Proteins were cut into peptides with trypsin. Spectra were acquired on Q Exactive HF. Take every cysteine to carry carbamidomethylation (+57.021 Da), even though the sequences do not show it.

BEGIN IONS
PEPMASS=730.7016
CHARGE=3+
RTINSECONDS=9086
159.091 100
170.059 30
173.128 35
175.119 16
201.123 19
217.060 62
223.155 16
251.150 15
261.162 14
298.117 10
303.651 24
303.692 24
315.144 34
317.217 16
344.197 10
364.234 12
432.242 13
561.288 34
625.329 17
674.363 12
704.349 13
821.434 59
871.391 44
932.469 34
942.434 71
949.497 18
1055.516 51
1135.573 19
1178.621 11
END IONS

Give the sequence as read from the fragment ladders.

A precursor at m/z 730.7016 with charge 3+ means a neutral mass of 2189.083 Da.

y series read C-terminus first; origin at water plus a proton (19.018):
y ion 317.217: +298.199 = an unassigned stretch
y ion 432.242: +115.025 = D
y ion 561.288: +129.046 = E
y ion 674.363: +113.075 = L/I
y ion 821.434: +147.071 = F
y ion 949.497: +128.063 = Q
y ion 1135.573: +186.076 = W
Delta (MH+ - last y): 1054.52 = an unassigned stretch

b series, read from the N-terminus, beginning at a proton (1.007):
b2 251.150: +250.143 = a gap that may be H + L/I (this step gives no order)
b3 364.234: +113.084 = L/I
b ion 625.329: +261.095 = a gap that may be C(+57.02) + T, or F + N, or M(+15.99) + N (this step gives no order)
b ion 871.391: +246.062 = a gap that may be D + M (this step gives no order)
b ion 942.434: +71.043 = A
b ion 1055.516: +113.082 = L/I

Combined: <250.143>L<261.095><246.062>ALWQFLED<298.199>. These steps give only the mass of each gap. I and L are not distinguished.

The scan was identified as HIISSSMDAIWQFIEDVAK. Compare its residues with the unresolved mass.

HI weighs 250.143, for the gap of 250.143.
SSS weighs 261.096, for the gap of 261.095.
MD weighs 246.067, for the gap of 246.062.
VAK weighs 298.200, for the gap of 298.199.
Calculated mass 2189.083 Da; observed 2189.083 Da.

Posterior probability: 0.99
Matched peaks:
ion	m/z
W immonium	159.09
y2-NH3	201.12
a2	223.16
b2	251.15
int(WQ)	315.14
y3	317.22
b3	364.23
y4	432.24
y5	561.29
b6	625.33
y6	674.36
y7	821.43
b8	871.39
y8-NH3	932.47
b9	942.43
y8	949.50
b10	1055.52
y9	1135.57